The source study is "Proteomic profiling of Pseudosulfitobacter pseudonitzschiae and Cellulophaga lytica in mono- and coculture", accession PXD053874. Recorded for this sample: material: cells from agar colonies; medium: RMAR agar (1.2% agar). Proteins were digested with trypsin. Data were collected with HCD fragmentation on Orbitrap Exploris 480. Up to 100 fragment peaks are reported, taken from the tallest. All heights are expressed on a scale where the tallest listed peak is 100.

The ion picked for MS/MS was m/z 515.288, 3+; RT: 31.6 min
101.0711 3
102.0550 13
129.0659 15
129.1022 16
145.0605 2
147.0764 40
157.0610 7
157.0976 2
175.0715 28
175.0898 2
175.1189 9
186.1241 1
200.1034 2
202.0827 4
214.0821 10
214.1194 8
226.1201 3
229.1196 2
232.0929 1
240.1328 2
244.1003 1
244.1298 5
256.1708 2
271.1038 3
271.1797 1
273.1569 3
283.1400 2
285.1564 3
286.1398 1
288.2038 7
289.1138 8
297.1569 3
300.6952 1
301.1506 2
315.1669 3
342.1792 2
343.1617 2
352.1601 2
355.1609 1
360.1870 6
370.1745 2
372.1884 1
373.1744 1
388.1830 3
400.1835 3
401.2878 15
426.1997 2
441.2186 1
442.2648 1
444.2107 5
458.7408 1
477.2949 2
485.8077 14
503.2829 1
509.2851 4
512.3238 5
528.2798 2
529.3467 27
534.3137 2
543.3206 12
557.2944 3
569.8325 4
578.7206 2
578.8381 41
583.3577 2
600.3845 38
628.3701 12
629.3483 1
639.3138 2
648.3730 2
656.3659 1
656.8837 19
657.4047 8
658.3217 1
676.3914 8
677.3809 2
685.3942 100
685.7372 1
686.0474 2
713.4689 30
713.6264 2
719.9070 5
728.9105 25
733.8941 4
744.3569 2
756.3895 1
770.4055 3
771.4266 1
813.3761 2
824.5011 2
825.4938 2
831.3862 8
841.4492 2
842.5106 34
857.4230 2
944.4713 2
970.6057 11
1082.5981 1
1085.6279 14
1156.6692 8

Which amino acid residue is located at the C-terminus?
That is arginine (R).

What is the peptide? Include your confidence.
SSGGVADKELAQLLR - 99%

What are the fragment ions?
175.1189 → y1 +R
288.2038 → y2 +L
401.2878 → y3 +L
529.3467 → y4 +Q
600.3845 → y5 +A
300.6952 → y5 2+
713.4689 → y6 +L
842.5106 → y7 +E
970.6057 → y8 +K
485.8077 → y8 2+
1085.6279 → y9 +D
543.3206 → y9 2+
1156.6692 → y10 +A
578.8381 → y10 2+
628.3701 → y11 2+ +V
656.8837 → y12 2+ +G
685.3942 → y13 2+ +G
728.9105 → y14 2+ +S
175.0715 → b2 +SS
232.0929 → b3 +G
289.1138 → b4 +G
388.1830 → b5 +V
831.3862 → b9
944.4713 → b10 +L
271.1797 → y2-NH3
512.3238 → y4-NH3
583.3577 → y5-NH3
824.5011 → y7-H2O
477.2949 → y8-NH3 2+
534.3137 → y9-H2O 2+
569.8325 → y10-H2O 2+
648.3730 → y12-NH3 2+
676.3914 → y13-H2O 2+
719.9070 → y14-H2O 2+
157.0610 → b2-H2O
214.0821 → b3-H2O
271.1038 → b4-H2O
370.1745 → b5-H2O
343.1617 → b8-NH3 2+
813.3761 → b9-H2O
147.0764 → a2
360.1870 → a5
509.2851 → prec-H2O 3+
129.1022 → internal GV-CO
145.0605 → internal SG
157.0976 → internal GV
200.1034 → internal AQ
202.0827 → internal SGG
214.1194 → internal GGV
244.1298 → internal DK
285.1564 → internal GGVA
286.1398 → internal VAD
301.1506 → internal SGGV
315.1669 → internal ADK
355.1609 → internal DKE-H2O
373.1744 → internal DKE
442.2648 → internal KELA
444.2107 → internal ADKE
101.0711 → Imm-Q
102.0550 → Imm-E

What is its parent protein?
DNA helicase RecQ (Celly_0030, F0RFC3, Cellulophaga lytica), residues 533 to 547.

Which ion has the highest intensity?
The identity of the m/z 685.3942 peak is y13 2+: the last 13 residues (GGVADKELAQLLR), charge 2+.

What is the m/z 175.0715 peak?
The peak at m/z 175.0715 belongs to b2, i.e. the first 2 residues (SS), charge 1+.